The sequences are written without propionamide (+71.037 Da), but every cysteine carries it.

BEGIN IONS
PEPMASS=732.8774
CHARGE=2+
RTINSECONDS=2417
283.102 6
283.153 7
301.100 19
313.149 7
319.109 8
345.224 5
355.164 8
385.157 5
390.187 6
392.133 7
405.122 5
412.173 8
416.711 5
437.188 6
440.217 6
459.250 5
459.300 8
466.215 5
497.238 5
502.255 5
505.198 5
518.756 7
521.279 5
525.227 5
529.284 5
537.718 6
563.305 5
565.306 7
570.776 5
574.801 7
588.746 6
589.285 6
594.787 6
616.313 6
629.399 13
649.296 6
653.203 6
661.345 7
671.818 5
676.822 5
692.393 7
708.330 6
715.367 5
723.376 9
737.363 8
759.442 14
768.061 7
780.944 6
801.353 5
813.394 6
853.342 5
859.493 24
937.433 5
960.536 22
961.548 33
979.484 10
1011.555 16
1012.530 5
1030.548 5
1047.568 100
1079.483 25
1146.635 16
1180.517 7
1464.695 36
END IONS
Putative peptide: GSCVSTTEGIQLAK 0.90
Elemental formula: C60H105N17O23S
Share of listed intensity explained: 35%
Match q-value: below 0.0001
Taxon: Homo sapiens
Fragment annotation:
459.300 → y4
629.399 → y6
859.493 → y8
960.536 → y9
1047.568 → y10
1146.635 → y11
319.109 → b3
505.198 → b5
1030.548 → y10-NH3
565.306 → y11-NH3²⁺
301.100 → b3-H2O

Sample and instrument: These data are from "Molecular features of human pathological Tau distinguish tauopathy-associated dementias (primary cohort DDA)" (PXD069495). This one is from Homo sapiens. Experimental condition: material: cerebral cortex; clinical group: Alzheimer disease; extract: sarkosyl-insoluble fraction. Proteins were cut into peptides with trypsin. The measurements were made on timsTOF Pro.